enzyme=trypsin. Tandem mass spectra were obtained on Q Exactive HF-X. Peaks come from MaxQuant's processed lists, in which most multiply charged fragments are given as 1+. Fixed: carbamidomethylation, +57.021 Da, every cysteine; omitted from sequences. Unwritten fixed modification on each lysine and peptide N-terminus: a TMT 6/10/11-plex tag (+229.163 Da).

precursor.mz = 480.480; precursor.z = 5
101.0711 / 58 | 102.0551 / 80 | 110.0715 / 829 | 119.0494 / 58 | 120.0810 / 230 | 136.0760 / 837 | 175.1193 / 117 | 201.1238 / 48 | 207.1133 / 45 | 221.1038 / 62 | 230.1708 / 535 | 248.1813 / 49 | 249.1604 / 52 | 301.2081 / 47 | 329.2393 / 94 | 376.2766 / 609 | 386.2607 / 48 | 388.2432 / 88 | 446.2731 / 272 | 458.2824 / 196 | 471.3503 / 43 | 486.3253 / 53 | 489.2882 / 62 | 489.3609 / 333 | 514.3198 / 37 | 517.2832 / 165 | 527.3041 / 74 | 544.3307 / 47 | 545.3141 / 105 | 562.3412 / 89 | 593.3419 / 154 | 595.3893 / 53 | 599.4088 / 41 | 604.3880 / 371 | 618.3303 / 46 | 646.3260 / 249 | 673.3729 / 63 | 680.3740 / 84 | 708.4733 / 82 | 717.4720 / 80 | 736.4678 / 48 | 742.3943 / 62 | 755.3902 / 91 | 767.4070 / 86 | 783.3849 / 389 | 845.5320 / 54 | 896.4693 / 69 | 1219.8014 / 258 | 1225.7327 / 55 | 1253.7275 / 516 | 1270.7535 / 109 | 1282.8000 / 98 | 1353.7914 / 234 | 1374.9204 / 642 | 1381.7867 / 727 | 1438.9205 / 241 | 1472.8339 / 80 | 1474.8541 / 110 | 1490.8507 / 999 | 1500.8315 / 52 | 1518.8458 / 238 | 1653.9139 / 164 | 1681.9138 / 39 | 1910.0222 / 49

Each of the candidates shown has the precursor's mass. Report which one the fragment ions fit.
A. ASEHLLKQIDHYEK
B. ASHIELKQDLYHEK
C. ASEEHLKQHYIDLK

ASEEHLKQHYIDLK, labeled C.

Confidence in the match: 99%
Peak labels:
1490.8507 → a(9)
136.0760 → imm Y
110.0715 → imm H
1381.7867 → b(8)
376.2766 → y(1)
230.1708 → cleaved tag
1253.7275 → b(7)
783.3849 → b(5)
604.3880 → y(3)
489.3609 → y(2)
646.3260 → b(4)
1518.8458 → b(9)
1353.7914 → a(8)
517.2832 → b(3)
1653.9139 → a(10)
755.3902 → a(5)
388.2432 → b(2)
102.0551 → imm E
717.4720 → y(4)
896.4693 → b(6)
489.2882 → a(3)
101.0711 → imm Q
1225.7327 → a(7)
486.3253 → KQ internal
1500.8315 → b(9)-H2O
1910.0222 → b(12)
736.4678 → HLKQ internal
301.2081 → b(1)
618.3303 → a(4)
471.3503 → y(2)-H2O
599.4088 → LKQ internal
1681.9138 → b(10)